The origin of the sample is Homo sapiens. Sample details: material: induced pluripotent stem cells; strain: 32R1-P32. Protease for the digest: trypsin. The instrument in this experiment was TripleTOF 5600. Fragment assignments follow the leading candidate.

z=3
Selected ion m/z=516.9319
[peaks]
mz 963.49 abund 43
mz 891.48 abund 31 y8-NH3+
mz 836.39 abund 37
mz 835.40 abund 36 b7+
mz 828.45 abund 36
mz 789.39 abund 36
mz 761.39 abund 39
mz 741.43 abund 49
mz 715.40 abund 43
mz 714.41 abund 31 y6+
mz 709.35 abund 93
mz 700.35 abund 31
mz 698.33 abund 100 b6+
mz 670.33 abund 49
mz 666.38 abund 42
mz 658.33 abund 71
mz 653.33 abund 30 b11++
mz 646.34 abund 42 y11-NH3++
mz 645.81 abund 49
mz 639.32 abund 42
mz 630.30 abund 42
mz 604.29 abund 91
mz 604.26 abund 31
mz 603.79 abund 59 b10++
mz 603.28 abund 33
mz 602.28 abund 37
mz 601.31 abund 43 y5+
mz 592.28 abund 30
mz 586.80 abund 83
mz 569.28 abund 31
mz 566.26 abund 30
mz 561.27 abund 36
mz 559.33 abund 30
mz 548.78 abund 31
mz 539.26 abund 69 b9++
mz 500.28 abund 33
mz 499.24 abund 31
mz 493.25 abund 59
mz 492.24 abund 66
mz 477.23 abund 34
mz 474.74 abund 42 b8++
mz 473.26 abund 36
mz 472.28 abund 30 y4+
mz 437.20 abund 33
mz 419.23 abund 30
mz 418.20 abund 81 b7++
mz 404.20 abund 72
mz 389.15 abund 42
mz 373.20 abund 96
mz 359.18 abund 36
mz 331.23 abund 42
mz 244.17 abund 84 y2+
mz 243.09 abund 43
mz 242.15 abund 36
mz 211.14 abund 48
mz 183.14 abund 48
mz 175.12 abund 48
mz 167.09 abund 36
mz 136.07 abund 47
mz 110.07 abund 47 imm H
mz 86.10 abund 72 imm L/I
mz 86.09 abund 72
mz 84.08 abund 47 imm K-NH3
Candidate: (pyro)-QERPFGHLEEVPK
Match confidence: 99%
Error: +0.4 ppm
Species: Homo sapiens